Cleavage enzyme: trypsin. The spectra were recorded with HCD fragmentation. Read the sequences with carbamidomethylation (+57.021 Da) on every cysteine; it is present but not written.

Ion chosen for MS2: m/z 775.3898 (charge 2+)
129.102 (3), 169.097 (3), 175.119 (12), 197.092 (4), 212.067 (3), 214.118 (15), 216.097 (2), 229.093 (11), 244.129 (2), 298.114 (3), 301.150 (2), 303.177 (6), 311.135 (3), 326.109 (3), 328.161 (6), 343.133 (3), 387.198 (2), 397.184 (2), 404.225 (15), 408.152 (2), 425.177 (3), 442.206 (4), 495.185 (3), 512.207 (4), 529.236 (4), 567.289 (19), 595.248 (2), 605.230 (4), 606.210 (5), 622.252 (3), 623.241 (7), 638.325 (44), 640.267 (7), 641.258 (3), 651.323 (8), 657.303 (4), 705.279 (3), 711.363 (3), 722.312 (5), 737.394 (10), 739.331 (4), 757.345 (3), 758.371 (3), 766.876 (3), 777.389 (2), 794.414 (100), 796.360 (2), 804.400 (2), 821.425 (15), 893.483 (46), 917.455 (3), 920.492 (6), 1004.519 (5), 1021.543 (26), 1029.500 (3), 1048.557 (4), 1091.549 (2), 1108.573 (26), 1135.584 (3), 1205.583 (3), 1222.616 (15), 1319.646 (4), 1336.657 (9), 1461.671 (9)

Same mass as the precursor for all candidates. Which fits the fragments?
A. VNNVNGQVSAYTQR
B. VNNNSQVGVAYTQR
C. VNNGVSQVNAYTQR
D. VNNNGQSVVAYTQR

Which one? B, VNNNSQVGVAYTQR. b and y ion matches: 9 for A, 16 for B, 9 for C and 12 for D.

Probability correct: 99%
Identified fragments: y7 (794.414) | y8 (893.483) | y5 (638.325) | y10 (1108.573) | y9 (1021.543) | y4 (567.289) | b2 (214.118) | y11 (1222.616) | y3 (404.225) | y1 (175.119) | int(NN) (229.093) | y6 (737.394) | y12 (1336.657) | b6-NH3 (640.267) | y2 (303.177) | b3 (328.161) | y9-NH3 (1004.519) | b5 (529.236) | b5-NH3 (512.207) | b2-NH3 (197.092) | b7-NH3 (739.331) | b4 (442.206) | b3-NH3 (311.135) | y11-NH3 (1205.583) | int(NNN) (343.133) | b4-NH3 (425.177) | precursor-NH3^2 (766.876) | y3-NH3 (387.198) | b8-NH3 (796.360) | int(SQ) (216.097) | y7-NH3 (777.389) | y10-NH3 (1091.549)